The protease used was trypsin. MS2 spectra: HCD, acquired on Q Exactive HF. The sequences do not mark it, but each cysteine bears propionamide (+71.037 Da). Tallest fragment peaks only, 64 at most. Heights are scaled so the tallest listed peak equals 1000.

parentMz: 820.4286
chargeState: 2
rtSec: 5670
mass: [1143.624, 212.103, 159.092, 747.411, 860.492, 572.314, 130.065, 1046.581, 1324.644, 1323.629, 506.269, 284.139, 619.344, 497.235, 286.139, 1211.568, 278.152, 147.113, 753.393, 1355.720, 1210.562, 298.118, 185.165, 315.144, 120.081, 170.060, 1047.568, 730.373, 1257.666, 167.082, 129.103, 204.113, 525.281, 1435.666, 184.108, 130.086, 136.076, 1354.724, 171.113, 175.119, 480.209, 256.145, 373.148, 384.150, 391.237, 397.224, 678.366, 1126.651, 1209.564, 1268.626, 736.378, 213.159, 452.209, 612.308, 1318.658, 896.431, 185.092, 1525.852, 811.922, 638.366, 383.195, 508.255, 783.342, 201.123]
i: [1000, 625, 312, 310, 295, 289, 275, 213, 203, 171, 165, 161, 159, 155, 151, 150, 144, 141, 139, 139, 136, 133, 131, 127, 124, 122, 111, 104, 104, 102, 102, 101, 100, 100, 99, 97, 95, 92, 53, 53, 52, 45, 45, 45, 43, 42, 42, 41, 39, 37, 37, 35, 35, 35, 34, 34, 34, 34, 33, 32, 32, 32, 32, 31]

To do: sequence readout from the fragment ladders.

Charge 2+ and m/z 820.4286 put the neutral mass of the precursor at 1638.843 Da.

Starting from water plus a proton (19.018), the y series reads from the C-terminus:
y1 147.113: +128.095 = K
y2 278.152: +131.039 = M
y3 391.237: +113.085 = L/I
y4 506.269: +115.032 = D
y5 619.344: +113.075 = L/I
y6 747.411: +128.067 = Q
y7 860.492: +113.081 = L/I
y8 1046.581: +186.089 = W
y9 1143.624: +97.043 = P
y10 1257.666: +114.042 = N
y11 1354.724: +97.058 = P
Spacing between the final y ion and MH+: 285.13 = possibly E + R (order not shown)

Series: b; read from: N-terminus; start: a proton (1.007):
b2 171.113: +170.106 = possibly A + V, or G + L/I (order not shown)
b3 286.139: +115.026 = D
b4 383.195: +97.056 = P
b5 497.235: +114.040 = N

What the steps support is (170.106 Da)DPNPWLQLDLMK; they leave the rest open. L stands for leucine or isoleucine, which have the same mass.

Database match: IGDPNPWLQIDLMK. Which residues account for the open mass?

170.106 = IG (calculated 170.106)
Calculated mass 1638.844 Da; observed 1638.843 Da.

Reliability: 0.99
Marked peaks: y9 1143.624; int. PN 212.103; W immonium 159.092; y6 747.411; y7 860.492; y9^2+ 572.314; y8 1046.581; y4 506.269; int. PW 284.139; y5 619.344; b5 497.235; b3 286.139; y2 278.152; y1 147.113; int. PWLQID 753.393; y11 isotope 1355.720; y6-NH3 730.373; y10 1257.666; y1-H2O 129.103; int. PWLQ 525.281; int. PN-CO 184.108; y1-NH3 130.086; y11 1354.724; b2 171.113; b5-NH3 480.209; int. PW-CO 256.145; int. GDPN 384.150; y3 391.237; int. PWL 397.224; int. PNPWLQ 736.378; prec-NH3^2+ 811.922; int. PWLQI 638.366; b4 383.195